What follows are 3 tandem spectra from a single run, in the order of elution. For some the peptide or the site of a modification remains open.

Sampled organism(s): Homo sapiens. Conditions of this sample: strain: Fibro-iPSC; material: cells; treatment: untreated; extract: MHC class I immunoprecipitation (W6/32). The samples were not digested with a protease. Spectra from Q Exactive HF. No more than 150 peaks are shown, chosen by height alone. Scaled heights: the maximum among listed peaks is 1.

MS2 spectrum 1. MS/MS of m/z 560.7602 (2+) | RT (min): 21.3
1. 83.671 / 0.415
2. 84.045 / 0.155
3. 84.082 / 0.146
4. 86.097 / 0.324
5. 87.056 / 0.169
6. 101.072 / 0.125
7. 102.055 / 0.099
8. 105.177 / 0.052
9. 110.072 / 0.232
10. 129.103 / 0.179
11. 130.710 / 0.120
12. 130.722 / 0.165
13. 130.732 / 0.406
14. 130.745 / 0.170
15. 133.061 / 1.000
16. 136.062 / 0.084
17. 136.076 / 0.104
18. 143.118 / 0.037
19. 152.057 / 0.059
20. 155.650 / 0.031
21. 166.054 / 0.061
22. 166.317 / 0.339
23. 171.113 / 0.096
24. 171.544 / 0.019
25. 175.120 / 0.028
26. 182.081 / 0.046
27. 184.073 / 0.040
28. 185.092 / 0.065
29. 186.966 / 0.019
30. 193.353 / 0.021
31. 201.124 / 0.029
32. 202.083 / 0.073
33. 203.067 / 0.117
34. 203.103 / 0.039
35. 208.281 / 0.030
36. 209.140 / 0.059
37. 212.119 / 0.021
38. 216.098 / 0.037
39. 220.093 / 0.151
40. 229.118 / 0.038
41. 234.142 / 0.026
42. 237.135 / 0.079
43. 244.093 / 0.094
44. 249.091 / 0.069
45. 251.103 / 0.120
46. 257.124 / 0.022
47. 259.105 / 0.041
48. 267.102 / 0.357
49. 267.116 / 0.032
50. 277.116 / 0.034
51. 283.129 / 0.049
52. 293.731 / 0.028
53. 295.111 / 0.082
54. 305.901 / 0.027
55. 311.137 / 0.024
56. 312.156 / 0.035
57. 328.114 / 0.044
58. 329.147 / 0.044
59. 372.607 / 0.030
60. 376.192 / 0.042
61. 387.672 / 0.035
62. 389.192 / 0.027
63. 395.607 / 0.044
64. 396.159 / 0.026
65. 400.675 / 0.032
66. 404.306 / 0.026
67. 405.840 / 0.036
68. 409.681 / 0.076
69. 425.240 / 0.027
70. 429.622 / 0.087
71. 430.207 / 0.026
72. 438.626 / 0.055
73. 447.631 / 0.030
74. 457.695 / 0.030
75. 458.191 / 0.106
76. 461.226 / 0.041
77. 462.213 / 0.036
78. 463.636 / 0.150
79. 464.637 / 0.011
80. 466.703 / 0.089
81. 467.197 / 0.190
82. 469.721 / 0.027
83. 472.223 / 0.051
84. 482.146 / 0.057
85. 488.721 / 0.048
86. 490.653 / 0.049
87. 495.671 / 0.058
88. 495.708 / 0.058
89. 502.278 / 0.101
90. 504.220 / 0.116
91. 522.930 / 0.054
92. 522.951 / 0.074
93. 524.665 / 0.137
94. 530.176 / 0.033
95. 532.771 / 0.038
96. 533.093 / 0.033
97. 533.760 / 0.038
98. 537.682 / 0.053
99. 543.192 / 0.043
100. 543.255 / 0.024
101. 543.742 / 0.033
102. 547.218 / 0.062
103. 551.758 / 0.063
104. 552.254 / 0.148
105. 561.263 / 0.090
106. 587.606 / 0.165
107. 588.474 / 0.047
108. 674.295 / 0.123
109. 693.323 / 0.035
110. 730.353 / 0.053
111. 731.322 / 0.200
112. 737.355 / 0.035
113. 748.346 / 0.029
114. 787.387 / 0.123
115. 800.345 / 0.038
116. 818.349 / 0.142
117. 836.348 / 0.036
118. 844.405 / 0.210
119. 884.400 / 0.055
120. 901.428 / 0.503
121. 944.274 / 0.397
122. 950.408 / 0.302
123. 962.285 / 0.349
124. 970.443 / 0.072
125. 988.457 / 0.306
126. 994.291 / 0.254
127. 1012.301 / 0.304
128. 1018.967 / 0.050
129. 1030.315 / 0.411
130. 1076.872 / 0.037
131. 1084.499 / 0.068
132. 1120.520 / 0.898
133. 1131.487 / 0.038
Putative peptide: LGPPHGGGGGGGSN
Reliability: 99%
Modified residues: none | Bond coverage: 7 of 13 | Order not shown by the fragments: P3-H5
Ions assigned:
- 133.061: y1
- 1120.520: precursor
- 901.428: b12
- 86.097: L/I immonium
- 988.457: b13
- 950.408: y12
- 110.072: H immonium
- 844.405: b11
- 467.197: y12-NH3++
- 87.056: N immonium
- 220.093: y2
- 787.387: b10
- 203.067: y2-NH3
- 504.220: y13++
- 502.278: b5
- 171.113: b2
- 466.703: y12-H2O++
- 202.083: y2-H2O
- 970.443: b13-H2O
- 551.758: precursor-H2O++
- 495.708: y13-NH3++
- 259.105: y3-H2O
- 143.118: a2
- 277.116: y3
- 389.192: int. GPPH

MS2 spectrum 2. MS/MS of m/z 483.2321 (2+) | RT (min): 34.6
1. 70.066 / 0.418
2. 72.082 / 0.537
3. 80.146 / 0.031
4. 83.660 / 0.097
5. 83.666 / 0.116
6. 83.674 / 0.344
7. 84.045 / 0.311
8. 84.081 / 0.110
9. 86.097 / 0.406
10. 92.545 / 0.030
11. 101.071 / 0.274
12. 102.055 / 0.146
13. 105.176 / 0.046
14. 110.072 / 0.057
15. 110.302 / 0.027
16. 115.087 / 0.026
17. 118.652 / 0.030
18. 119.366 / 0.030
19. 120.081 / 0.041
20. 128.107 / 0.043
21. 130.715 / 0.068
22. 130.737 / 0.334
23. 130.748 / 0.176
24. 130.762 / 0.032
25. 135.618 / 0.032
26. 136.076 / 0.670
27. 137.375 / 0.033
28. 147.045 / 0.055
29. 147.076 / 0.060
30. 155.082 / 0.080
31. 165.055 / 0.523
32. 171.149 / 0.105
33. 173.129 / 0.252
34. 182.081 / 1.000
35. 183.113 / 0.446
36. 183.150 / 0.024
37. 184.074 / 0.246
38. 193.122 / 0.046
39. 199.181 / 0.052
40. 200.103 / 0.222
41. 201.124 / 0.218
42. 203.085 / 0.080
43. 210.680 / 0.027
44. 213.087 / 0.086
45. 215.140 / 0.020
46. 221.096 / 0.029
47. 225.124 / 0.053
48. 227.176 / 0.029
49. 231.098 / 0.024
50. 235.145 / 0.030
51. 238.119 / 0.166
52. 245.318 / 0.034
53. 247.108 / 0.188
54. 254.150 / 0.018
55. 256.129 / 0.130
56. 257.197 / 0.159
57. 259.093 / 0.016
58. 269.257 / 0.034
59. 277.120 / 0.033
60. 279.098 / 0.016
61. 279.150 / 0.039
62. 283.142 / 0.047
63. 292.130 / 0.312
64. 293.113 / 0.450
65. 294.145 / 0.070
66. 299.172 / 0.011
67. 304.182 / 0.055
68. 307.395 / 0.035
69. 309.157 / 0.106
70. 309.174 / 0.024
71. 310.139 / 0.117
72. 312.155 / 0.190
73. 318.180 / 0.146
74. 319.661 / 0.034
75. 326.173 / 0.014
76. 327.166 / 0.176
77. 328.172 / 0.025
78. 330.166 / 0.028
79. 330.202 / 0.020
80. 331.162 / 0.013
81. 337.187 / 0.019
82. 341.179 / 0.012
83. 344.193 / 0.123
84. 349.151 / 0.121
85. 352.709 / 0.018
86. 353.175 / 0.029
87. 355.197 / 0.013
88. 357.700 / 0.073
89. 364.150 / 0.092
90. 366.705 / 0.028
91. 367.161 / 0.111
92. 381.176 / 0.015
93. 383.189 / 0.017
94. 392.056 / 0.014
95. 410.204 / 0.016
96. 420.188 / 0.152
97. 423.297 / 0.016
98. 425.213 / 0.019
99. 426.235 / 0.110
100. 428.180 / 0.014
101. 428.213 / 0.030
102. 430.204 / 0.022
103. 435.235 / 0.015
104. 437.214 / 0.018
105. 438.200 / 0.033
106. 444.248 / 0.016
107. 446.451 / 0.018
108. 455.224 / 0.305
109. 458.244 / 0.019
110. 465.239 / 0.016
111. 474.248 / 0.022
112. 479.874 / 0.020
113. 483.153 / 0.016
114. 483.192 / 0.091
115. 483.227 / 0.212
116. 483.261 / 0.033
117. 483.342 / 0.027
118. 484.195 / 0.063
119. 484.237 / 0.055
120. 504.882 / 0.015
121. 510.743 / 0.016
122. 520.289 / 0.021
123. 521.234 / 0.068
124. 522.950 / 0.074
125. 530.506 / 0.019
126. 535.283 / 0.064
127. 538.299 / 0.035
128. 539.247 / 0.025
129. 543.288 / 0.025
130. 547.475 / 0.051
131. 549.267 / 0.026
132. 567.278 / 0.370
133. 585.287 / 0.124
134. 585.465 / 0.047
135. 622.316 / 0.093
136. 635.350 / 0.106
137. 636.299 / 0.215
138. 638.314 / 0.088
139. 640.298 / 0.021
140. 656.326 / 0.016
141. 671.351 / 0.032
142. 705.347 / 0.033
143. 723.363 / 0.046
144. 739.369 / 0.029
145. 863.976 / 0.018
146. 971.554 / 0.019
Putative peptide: (-17.03)-QTPASAPDPV
Reliability: 60%
Ions assigned:
- 72.082: V immonium
- 293.113: b3-NH3
- 70.066: P immonium
- 567.278: y6-H2O
- 292.130: b3-H2O
- 84.045: a1
- 101.071: Q immonium
- 636.299: b7
- 312.155: y3-H2O
- 327.166: int. PASA
- 238.119: int. PAS-H2O
- 256.129: int. PAS
- 585.287: y6
- 310.139: b3
- 364.150: b4-NH3
- 638.314: y7-H2O
- 213.087: b2
- 521.234: b6-H2O
- 330.166: y3
- 328.172: int. PASA isotope
- 539.247: b6
- 215.140: y2
- 656.326: y7
- 381.176: b4

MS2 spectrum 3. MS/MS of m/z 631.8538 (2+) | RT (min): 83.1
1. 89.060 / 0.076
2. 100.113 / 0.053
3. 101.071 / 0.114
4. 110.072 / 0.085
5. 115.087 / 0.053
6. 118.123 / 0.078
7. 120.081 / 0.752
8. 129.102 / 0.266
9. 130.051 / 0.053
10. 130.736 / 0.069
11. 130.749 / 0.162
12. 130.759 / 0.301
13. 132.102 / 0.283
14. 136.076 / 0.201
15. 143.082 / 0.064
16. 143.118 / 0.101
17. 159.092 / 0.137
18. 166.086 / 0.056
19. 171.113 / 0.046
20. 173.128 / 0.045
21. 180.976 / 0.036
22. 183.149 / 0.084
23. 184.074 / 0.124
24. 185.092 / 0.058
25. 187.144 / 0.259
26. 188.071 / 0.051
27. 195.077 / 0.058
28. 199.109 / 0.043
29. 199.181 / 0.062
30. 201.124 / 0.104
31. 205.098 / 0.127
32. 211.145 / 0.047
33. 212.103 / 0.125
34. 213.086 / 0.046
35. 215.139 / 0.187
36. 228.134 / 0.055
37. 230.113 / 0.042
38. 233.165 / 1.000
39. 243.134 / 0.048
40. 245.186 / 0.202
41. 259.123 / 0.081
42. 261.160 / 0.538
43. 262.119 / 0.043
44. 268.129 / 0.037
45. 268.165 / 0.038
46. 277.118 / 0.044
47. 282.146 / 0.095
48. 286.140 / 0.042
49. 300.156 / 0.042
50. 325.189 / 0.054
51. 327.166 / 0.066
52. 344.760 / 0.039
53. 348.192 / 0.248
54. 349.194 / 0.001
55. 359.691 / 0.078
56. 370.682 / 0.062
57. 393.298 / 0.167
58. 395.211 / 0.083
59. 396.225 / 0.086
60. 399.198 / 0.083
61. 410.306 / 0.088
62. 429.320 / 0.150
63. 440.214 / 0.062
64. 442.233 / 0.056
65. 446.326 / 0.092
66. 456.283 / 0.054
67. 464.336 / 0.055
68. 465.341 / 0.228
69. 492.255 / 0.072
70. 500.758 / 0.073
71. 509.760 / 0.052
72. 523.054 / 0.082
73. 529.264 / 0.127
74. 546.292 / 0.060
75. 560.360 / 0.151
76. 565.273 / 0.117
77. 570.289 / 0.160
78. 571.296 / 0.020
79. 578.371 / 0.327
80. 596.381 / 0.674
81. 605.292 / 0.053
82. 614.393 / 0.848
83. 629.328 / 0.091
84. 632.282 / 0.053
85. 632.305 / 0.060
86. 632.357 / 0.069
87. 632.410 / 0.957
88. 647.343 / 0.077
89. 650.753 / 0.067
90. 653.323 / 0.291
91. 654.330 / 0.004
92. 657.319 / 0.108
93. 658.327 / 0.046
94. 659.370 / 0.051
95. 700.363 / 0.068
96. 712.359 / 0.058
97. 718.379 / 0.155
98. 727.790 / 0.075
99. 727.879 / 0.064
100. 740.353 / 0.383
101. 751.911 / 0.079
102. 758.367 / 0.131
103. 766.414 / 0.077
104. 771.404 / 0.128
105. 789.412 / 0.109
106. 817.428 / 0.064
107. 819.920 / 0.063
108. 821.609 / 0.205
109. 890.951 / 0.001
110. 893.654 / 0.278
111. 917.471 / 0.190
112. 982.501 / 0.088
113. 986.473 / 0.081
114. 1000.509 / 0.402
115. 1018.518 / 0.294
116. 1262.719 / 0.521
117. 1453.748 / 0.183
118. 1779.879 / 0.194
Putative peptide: FISPTTAAQTLL
Reliability: 99%
Modified residues: none | Bond coverage: 9 of 11 | Order not shown by the fragments: F1-I2, P4-T5
Ions assigned:
- 233.165: a2
- 120.081: F immonium
- 261.160: b2
- 1000.509: b10-H2O
- 1018.518: b10
- 132.102: y1
- 348.192: b3
- 245.186: y2
- 917.471: b9
- 570.289: int. PTTAAQ
- 718.379: b7
- 771.404: b8-H2O
- 101.071: Q immonium
- 789.412: b8
- 282.146: int. PTT-H2O
- 629.328: b6-H2O
- 647.343: b6
- 700.363: b7-H2O
- 546.292: b5
- 442.233: int. PTTAA
- 456.283: y4-H2O
- 300.156: int. PTT
- 286.140: int. SPT
- 268.129: int. SPT-H2O
- 571.296: int. PTTAAQ isotope
- 349.194: b3 isotope